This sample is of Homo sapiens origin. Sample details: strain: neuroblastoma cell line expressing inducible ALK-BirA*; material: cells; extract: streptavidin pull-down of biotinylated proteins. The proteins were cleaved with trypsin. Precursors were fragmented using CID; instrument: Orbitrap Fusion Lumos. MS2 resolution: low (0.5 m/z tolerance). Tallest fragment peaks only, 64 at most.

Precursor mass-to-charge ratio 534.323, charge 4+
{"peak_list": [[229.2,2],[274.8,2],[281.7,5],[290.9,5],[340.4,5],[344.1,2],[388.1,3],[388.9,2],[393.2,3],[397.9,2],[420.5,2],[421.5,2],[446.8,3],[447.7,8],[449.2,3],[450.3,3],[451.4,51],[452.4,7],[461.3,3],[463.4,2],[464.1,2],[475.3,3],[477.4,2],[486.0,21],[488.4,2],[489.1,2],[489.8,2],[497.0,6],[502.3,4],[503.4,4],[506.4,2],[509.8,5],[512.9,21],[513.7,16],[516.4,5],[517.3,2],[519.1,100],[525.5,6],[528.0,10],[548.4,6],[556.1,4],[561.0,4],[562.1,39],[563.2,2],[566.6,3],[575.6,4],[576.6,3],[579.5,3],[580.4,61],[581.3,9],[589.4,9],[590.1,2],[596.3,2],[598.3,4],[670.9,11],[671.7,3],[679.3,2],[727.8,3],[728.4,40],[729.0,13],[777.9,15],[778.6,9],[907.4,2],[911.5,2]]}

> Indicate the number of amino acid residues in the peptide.
12 amino acid residues.

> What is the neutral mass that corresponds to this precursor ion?
In daltons, 2133.263, from (m/z − 1.00728) × 4.

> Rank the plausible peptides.
[TMTpro]-K[TMTpro]ALAAGGYDVEK[TMTpro] - 99%

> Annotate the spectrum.
451.4,y1
452.4,y1 13C
561.0,b6^2+
580.4,y2
581.3,y2 13C
589.4,b7^2+
670.9,b8^2+
679.3,y3
728.4,b9^2+
777.9,b10^2+

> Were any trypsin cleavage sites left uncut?
1 skipped, after K1.

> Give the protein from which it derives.
Histone H1.5 (H1-5, P16401), residues 67 to 78.

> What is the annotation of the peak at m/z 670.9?
Peak at m/z 670.9, assigned b8^2+: the first 8 residues (KALAAGGY), charge 2+.